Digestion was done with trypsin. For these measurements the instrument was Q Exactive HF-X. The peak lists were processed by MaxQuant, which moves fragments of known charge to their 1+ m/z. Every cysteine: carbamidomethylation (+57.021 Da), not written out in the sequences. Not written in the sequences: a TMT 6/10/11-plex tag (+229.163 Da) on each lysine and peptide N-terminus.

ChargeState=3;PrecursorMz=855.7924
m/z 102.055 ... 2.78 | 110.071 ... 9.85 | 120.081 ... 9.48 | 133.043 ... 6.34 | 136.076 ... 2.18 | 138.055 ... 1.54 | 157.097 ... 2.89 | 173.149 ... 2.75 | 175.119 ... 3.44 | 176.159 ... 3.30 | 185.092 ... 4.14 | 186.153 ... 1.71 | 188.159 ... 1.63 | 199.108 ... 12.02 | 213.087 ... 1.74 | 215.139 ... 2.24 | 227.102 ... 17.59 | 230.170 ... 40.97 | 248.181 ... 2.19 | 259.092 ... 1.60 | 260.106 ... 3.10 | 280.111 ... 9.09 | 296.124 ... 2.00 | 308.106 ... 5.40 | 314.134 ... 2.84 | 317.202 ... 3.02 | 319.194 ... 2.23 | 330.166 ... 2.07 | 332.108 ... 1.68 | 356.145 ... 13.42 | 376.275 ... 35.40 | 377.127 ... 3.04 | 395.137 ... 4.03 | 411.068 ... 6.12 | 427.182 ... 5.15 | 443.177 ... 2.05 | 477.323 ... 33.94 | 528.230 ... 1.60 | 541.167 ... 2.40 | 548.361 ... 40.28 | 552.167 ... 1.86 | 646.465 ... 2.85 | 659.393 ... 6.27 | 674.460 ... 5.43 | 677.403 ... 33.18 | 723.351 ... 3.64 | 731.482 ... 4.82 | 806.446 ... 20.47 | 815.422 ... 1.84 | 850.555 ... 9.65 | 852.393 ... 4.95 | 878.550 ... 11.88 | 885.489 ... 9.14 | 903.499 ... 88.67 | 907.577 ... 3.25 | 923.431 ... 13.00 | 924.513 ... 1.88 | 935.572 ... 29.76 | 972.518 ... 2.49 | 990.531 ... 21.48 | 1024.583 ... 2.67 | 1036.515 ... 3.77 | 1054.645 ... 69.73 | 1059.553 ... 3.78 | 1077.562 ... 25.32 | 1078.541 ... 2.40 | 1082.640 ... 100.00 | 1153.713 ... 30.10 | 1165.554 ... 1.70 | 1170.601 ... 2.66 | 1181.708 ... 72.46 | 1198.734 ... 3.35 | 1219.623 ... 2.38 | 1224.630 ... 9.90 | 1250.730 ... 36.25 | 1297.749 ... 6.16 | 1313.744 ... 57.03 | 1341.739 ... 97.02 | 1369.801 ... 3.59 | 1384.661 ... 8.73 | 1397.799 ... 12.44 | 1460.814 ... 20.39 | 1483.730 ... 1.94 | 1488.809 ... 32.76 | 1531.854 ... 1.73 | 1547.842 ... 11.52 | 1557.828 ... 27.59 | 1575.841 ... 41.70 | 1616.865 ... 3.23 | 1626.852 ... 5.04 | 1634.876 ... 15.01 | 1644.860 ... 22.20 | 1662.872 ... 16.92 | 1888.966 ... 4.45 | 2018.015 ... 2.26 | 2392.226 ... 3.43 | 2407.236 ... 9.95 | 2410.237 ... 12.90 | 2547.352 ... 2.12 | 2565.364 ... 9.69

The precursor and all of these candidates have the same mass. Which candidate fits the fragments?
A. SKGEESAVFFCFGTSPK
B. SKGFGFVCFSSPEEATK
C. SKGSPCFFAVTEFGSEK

B, which is SKGFGFVCFSSPEEATK. Counting the matched b and y ions gives 4 for A, 24 for B and 4 for C.

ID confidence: very high, 99%
Fragment ions: Imm-E at 102.06, Imm-F at 120.08, Imm-C(cam) at 133.04, SP-CO internal at 157.10, SP internal at 185.09, PE-CO internal at 199.11, PE internal at 227.10, whole tag at 230.17, EE internal at 259.09, VC internal at 260.11, CF-CO internal at 280.11, SPE-H2O internal at 296.12, CF internal at 308.11, SPE internal at 314.13, b(1)+ at 317.20, PEE internal at 356.15, y(1)+ at 376.28, CFS-H2O internal at 377.13, CFS internal at 395.14, PEEA internal at 427.18, SPEE internal at 443.18, y(2)+ at 477.32, PEEAT internal at 528.23, y(3)+ at 548.36, a(2)+ at 646.47, y(4)-H2O+ at 659.39, b(2)+ at 674.46, y(4)+ at 677.40, b(3)+ at 731.48, y(5)+ at 806.45, a(4)+ at 850.56, b(4)+ at 878.55, y(6)-H2O+ at 885.49, y(6)+ at 903.50, a(5)+ at 907.58, b(5)+ at 935.57, y(7)-H2O+ at 972.52, y(7)+ at 990.53, b(15)-NH3++ at 1036.52, a(6)+ at 1054.65, y(8)-H2O+ at 1059.55, y(8)+ at 1077.56, b(6)+ at 1082.64, a(7)+ at 1153.71, b(7)+ at 1181.71, y(9)+ at 1224.63, a(8)+ at 1313.74, b(8)+ at 1341.74, y(10)+ at 1384.66, a(9)+ at 1460.81, y(11)+ at 1483.73, b(9)+ at 1488.81, a(10)+ at 1547.84, b(10)-H2O+ at 1557.83, b(10)+ at 1575.84, a(11)+ at 1634.88, b(11)-H2O+ at 1644.86, b(11)+ at 1662.87, b(13)+ at 1888.97, b(14)+ at 2018.02, p+ at 2565.36